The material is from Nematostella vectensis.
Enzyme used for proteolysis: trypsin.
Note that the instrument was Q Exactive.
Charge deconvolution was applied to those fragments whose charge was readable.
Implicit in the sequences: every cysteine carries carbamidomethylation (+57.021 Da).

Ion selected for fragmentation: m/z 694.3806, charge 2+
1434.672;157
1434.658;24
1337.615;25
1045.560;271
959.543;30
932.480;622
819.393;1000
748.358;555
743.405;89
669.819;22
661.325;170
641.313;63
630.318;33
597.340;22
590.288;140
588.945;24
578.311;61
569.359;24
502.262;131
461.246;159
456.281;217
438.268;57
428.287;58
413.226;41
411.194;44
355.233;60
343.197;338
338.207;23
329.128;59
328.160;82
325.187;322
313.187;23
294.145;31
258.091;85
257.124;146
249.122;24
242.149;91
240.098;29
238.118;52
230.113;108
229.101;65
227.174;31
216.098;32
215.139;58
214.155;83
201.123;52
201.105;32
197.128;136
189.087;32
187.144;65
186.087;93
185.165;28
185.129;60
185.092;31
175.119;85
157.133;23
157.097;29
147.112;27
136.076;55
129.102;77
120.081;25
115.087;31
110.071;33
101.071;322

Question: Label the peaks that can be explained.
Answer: 175.12 [y(1) +R]; 461.25 [y(4) +GQT]; 590.29 [y(5) +E]; 661.33 [y(6) +A]; 748.36 [y(7) +S]; 819.39 [y(8) +A]; 932.48 [y(9) +L]; 1045.56 [y(10) +L]; 215.14 [b(2) +LT]; 343.20 [b(3) +Q]; 456.28 [b(4) +L]; 578.31 [y(11)-H2O(2+)]; 197.13 [b(2)-H2O]; 325.19 [b(3)-H2O]; 438.27 [b(4)-H2O]; 187.14 [a(2)]; 428.29 [a(4)]; 157.13 [internal-LA-CO]; 185.13 [internal-LA]; 186.09 [internal-GQ]; 214.16 [internal-QL-CO]; 227.17 [internal-LL]; 230.11 [internal-TQ]; 242.15 [internal-QL]; 355.23 [internal-QLL]; 101.07 [Imm-Q]

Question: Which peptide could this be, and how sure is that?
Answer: LTQLLASAEGQTR (confidence 99%)